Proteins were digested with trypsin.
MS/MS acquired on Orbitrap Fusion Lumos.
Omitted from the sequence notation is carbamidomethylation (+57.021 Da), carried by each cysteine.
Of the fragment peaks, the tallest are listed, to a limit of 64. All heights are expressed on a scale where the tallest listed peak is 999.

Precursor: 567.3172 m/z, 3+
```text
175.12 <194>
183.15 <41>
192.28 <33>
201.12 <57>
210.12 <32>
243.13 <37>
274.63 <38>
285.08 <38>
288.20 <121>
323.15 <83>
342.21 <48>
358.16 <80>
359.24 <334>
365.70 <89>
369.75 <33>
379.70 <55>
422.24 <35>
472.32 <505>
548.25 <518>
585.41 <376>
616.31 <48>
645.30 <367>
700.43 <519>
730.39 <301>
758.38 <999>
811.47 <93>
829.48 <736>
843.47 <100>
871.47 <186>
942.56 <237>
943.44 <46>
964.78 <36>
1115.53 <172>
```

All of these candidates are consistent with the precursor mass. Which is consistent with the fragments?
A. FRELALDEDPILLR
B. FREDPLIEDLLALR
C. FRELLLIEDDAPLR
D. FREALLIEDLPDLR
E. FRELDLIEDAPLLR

Choice B (FREDPLIEDLLALR).

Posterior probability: 99%
Marked peaks:
  758.38 b6
  829.48 y7
  700.43 y6
  548.25 b4
  472.32 y4
  585.41 y5
  645.30 b5
  359.24 y3
  730.39 a6
  942.56 y8
  175.12 y1
  871.47 b7
  1115.53 b9
  288.20 y2
  843.47 a7
  811.47 y7-18
  323.15 b5^2
  358.16 int IED
  379.70 b6^2
  342.21 y3-17
  274.63 b4^2
  243.13 int IE